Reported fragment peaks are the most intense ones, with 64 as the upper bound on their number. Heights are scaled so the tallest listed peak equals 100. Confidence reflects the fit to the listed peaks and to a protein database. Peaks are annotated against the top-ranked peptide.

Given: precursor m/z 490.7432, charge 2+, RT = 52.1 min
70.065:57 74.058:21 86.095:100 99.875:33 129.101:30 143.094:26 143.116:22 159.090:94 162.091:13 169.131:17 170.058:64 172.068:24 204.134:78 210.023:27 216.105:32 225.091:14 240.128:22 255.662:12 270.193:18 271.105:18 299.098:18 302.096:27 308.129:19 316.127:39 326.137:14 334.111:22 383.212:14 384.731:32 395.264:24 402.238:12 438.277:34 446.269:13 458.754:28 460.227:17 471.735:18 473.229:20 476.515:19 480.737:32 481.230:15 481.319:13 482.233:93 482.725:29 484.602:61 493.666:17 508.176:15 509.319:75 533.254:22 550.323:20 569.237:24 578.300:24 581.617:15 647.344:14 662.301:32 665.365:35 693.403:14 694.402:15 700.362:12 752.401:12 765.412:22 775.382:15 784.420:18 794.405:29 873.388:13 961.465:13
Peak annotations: {"665.365": "y5", "794.405": "y6 +E", "316.127": "b2 +WE", "647.344": "y5-H2O", "482.233": "p-NH3²⁺", "86.095": "immonium L/I", "159.090": "immonium W"}
Top candidate: WEDLYVR
Confidence in the match: leaning
Measured neutral mass: 979.472 Da
Likely co-fragmented peptide: RLPAAPSLEDVDGK (3+), giving y2 204.134, b2 270.193, b5 509.319, y5 533.254, y6 662.301, b7 693.403, y7 775.382

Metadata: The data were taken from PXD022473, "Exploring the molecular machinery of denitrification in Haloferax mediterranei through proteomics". In terms of species, the sample is from Haloferax mediterranei ATCC 33500. Experimental condition: strain: R-4 (ATCC 33500); material: membrane fraction (detergent micelles); genotype: wild type; treatment: anaerobic with 50 mM nitrate (denitrifying); time: 6 days anaerobic incubation; medium: 20% salt water with 0.5% yeast extract; extract: Triton X-100 solubilised membrane proteins; method: reversed-phase peptide LC, positive ESI QTOF, Auto MS/MS. Digest: trypsin. MS2 fragmentation method: CID.